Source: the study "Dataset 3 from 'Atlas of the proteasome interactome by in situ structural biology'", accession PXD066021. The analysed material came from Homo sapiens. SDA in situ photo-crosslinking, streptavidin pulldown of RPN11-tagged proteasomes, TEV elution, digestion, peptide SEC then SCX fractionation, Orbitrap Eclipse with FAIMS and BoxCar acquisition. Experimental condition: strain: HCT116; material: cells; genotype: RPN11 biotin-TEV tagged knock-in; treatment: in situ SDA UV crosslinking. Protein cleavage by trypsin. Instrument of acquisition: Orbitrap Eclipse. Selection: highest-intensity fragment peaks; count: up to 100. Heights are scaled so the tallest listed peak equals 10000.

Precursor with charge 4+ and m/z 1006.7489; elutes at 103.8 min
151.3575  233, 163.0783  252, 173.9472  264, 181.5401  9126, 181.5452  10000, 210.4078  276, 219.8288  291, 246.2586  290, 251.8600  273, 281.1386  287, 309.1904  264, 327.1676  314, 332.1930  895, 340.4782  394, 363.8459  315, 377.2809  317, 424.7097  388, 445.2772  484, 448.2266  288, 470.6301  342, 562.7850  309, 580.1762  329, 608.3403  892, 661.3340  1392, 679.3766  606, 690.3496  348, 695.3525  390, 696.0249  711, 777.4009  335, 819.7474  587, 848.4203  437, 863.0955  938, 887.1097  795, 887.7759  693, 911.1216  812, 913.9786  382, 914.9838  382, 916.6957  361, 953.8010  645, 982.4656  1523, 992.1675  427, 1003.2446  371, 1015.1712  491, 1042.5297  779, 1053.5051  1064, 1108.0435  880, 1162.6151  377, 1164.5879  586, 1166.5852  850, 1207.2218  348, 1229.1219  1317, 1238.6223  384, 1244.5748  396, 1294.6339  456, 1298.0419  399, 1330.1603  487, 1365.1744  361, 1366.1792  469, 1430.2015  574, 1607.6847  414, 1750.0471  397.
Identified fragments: 332.1930 = y3, 445.2772 = y4, 608.3403 = y5, 661.3340 = b12^2+, 679.3766 = y6, 695.3525 = b19^3+, 863.0955 = b23^3+, 913.9786 = b17^2+, 982.4656 = y9, 1042.5297 = b19^2+, 1053.5051 = y10, 1108.0435 = b20^2+, 1164.5879 = b21^2+, 1166.5852 = y11, 1294.6339 = y24-H2O^2+, 1365.1744 = b25^2+, 1430.2015 = y26^2+
Proposed peptide: SLRPEAENNPGRPPPTLQEMIQMAAEIADGMAYLNAK 90%
PTMs: none; Molecular formula: C172H279N49O56S3; Theoretical neutral mass: 4022.9652 Da; Precursor mass error: +0.3 ppm; Intensity explained: 26%; Bonds covered: 15 of 36; Species: Homo sapiens